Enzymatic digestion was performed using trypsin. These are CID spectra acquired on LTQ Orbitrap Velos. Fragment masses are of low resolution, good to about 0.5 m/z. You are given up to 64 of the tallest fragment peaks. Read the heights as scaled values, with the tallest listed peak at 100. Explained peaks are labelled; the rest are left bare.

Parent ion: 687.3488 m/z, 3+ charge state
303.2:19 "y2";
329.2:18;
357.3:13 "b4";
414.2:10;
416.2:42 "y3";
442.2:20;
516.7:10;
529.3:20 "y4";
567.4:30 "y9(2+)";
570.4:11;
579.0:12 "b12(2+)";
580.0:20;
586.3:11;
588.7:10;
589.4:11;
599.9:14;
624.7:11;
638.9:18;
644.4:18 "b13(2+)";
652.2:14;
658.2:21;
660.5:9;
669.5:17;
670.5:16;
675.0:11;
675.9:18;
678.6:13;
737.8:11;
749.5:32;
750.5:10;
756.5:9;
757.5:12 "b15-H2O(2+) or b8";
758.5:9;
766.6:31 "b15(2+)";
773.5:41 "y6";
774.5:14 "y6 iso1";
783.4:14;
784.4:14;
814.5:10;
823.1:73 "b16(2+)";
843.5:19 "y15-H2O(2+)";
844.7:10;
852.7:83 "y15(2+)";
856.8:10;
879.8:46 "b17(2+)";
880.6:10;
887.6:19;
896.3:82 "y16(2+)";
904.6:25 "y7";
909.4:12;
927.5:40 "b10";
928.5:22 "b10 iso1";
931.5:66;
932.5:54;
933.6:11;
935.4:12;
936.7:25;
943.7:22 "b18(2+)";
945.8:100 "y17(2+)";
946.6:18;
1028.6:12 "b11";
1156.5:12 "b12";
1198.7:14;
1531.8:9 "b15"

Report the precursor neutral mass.
Result 2059.025 Da; calc: (m/z − 1.00728) × 3.

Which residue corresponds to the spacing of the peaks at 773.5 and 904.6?
A gap of 131.1 fits methionine (M), residue mass 131.0.

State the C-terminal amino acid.
Arginine (R)

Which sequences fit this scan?
AVVSPSSEGITQMDEILQR
Confidence: 99%
Other contenders: nothing close